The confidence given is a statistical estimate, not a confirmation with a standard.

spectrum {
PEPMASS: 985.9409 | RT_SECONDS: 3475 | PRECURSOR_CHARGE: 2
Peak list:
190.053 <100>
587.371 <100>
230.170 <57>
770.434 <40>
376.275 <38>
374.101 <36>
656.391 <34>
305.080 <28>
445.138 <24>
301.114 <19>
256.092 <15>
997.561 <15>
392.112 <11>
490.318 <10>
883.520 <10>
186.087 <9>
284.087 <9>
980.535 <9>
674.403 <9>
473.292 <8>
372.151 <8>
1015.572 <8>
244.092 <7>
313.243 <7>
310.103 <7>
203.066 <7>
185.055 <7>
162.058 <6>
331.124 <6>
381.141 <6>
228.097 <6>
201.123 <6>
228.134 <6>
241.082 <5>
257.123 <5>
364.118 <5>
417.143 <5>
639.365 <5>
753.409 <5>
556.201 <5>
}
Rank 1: [Acetyl]-M[Oxidation]DSAGQDINLNS[Phospho]PNK[TMT6plex] [very strong, 99%]
Explained intensity: 86%
Cleavages seen: 6 of 14
Protein's organism: Homo sapiens
Observed mass: 1969.867 Da
Identified fragments: a1 162.058, internal DS-H2O 185.055, internal GQ 186.087, b1 190.053, internal DS 203.066, internal IN 228.134, tag ion 230.170, b2-CH4SO 241.082, internal QD 244.092, internal AGQ 257.123, internal GQD 301.114, b2 305.080, internal DSAG 331.124, a3 364.118, internal AGQD 372.151, b3-H2O 374.101, y1 376.275, b3 392.112, b4-H2O 445.138, y2-NH3 473.292, y2 490.318, y3 587.371, y4-H3PO4 656.391, y5-H3PO4 770.434, y6-H3PO4 883.520, y7-H3PO4 997.561

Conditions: The sample analysed here came from Homo sapiens. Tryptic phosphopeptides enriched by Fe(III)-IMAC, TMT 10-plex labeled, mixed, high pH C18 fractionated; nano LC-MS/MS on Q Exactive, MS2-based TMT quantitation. The sample: material: biliary tract cancer cells; strain: KKU-100; time: 30 min; extract: Fe(III)-IMAC phosphopeptide enrichment. The peptides result from digestion with trypsin. The mass spectrometer used for acquisition was Q Exactive.